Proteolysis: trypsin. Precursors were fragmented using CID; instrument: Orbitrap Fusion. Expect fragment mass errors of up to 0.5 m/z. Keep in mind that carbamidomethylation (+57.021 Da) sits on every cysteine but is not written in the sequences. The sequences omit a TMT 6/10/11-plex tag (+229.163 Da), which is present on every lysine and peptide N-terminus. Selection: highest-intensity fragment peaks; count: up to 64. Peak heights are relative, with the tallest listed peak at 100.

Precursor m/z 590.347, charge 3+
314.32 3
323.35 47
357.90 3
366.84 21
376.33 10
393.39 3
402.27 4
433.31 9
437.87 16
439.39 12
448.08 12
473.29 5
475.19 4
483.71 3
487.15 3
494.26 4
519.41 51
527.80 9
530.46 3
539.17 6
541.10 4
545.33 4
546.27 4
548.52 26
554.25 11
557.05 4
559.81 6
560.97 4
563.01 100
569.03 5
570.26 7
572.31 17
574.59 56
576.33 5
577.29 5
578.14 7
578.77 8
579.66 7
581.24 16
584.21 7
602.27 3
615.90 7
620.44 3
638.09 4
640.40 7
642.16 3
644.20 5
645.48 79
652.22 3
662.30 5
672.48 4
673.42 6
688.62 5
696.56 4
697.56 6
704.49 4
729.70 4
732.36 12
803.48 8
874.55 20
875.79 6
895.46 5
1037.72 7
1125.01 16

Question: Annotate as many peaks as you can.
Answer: 376.33 = y(1), 433.31 = y(2), 548.52 = y(3), 645.48 = y(4), 323.35 = y(4)++, 732.36 = y(5), 366.84 = y(5)++, 895.46 = y(6), 448.08 = y(6)++, 640.40 = y(10)++, 803.48 = b(5), 874.55 = b(6), 437.87 = b(6)++, 1037.72 = b(7), 519.41 = b(7)++, 563.01 = b(8)++, 439.39 = y(6)-H2O++, 672.48 = b(4)-H2O

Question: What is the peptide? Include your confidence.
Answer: {"FILSIAYSPDGK": "near certain"}

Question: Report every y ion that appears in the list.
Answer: y1, y2, y3, y4, y5, y6 and y10.

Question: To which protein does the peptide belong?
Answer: Superkiller complex protein 8 (SKIC8, Q9GZS3), residues 150 to 161.

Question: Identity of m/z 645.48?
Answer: Ion y(4) is the peak at m/z 645.48: the last 4 residues (PDGK), charge 1+.